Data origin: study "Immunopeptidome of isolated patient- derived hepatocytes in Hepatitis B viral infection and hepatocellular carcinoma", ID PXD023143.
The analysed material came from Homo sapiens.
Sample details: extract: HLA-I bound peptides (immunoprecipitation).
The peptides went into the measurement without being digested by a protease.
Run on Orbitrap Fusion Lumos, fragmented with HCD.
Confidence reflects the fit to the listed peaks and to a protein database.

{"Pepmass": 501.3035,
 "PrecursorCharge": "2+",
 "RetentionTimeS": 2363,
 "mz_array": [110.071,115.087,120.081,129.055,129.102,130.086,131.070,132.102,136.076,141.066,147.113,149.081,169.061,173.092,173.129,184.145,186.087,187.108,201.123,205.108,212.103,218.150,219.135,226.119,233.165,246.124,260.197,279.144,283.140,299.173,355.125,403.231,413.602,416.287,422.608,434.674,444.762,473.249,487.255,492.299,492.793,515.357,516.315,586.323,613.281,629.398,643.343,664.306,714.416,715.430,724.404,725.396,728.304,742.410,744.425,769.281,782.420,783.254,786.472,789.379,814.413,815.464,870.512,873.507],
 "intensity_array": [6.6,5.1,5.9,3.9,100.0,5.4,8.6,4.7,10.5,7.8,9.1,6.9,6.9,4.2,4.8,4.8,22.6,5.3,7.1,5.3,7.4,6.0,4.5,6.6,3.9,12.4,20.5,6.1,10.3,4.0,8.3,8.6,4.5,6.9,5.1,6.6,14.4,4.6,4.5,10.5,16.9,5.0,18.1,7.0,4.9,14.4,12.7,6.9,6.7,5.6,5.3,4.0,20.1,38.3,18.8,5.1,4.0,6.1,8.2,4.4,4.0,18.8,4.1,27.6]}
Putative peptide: KSAEAVGVKI (99%)
Calculated mass: 1000.5917 Da | Precursor mass error: +0.7 ppm | Intensity explained: 28% | Backbone bonds with an ion: 8 of 9 | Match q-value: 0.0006 | Protein match: Replication protein A 70 kDa DNA-binding subunit (RPA1, P27694) | Residues: 103-112 | Order not shown by the fragments: E4-A5
Peak labels:
742.410 → b8
873.507 → y9
260.197 → y2
492.793 → prec-NH3++
643.343 → b7
492.299 → prec-H2O++
786.472 → y8
586.323 → b6
416.287 → y4
714.416 → a8
715.430 → y7
724.404 → b8-H2O
515.357 → y5
132.102 → y1
487.255 → b5
870.512 → b9